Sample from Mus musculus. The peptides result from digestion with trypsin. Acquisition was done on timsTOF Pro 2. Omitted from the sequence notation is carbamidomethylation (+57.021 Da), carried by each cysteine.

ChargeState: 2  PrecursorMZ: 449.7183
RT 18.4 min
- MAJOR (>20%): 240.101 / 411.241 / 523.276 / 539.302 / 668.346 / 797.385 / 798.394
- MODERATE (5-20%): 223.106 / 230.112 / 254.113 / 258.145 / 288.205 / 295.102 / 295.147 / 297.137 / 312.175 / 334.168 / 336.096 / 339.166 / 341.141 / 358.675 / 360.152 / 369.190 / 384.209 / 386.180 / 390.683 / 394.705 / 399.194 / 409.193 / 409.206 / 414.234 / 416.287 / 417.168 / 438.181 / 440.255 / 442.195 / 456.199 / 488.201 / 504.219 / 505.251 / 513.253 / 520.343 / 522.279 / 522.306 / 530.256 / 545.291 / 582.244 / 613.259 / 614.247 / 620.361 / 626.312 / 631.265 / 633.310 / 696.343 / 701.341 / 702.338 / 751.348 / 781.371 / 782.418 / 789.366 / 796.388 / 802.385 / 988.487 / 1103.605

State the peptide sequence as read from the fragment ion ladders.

The neutral mass calculated from the precursor m/z 449.7183 and charge 2+ is 897.422 Da.

y ions: C-terminus first, starting mass water plus a proton (19.018):
y2 312.175: +293.157 = perhaps H + R (order unknown)
y3 411.241: +99.066 = V
y4 539.302: +128.061 = Q
y5 668.346: +129.044 = E
y6 797.385: +129.039 = E
Subtract the last y ion from the whole peptide (MH+): 101.04 = T

So far the sequence reads TEEQV[293.157 Da], with masses in place of the unread parts.

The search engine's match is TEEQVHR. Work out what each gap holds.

293.157 = HR (calculated 293.160)
Total: 897.430 Da calculated, 897.422 Da from the precursor.

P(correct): 99%
Fragment annotation: 312.175 is y2, 411.241 is y3, 539.302 is y4, 668.346 is y5, 797.385 is y6, 399.194 is y6(2+), 488.201 is b4, 295.147 is y2-NH3, 522.279 is y4-NH3, 390.683 is y6-NH3(2+)